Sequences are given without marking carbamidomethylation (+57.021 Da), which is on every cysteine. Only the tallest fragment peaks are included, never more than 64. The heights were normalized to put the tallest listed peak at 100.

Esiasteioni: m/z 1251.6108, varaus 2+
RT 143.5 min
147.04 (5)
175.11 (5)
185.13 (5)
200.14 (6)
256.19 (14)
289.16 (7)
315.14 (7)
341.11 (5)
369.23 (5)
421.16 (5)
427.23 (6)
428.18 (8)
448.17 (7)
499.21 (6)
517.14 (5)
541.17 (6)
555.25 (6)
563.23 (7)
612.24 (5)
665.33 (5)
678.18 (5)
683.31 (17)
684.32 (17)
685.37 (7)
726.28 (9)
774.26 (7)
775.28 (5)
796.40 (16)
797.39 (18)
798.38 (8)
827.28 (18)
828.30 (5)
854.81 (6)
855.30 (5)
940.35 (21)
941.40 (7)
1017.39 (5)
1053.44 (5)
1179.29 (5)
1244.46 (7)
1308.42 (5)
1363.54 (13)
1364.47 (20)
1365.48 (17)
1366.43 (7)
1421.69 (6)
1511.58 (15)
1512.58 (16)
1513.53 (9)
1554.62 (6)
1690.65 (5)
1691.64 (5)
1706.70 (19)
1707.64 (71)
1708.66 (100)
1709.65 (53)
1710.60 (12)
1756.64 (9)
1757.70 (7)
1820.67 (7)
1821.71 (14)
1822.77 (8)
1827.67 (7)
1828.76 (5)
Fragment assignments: y_1 +R = 175.11 | y_2 +N = 289.16 | y_4 +DI = 517.14 | y_6 +QE = 774.26 | y_8 +GW = 1017.39 | y_11 +GEC = 1363.54 | y_14 +PVF = 1706.70 | b_2 +AL = 185.13 | b_3 +A = 256.19 | b_4 +I = 369.23 | b_6 +GE = 555.25 | b_7 +Q = 683.31 | b_8 +L = 796.40 | y_4-H2O = 499.21 | b_7-H2O = 665.33 | a_4 = 341.11
Likeliest peptide: ALAIGEQLPVFGECGWQEDINR
Est. probability: 0.99
Other candidates: none close
Cleavages seen: 12 of 21
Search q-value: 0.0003
Species: Mus musculus
Measured neutral mass: 2501.207 Da
Order taken from the database: A1-L2, G5-E6, P9-F11, G12-C14, G15-W16, Q17-E18, D19-I20

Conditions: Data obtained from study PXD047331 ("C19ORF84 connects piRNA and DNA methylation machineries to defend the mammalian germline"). The material is from Mus musculus. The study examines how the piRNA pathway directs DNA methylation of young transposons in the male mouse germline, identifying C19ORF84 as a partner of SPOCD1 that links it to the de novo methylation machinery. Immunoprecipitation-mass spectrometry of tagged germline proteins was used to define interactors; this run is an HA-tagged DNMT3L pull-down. The digestion used trypsin. Note that the data were acquired on Orbitrap Fusion Lumos with HCD fragmentation. Fragment m/z values are accurate only to about 0.5.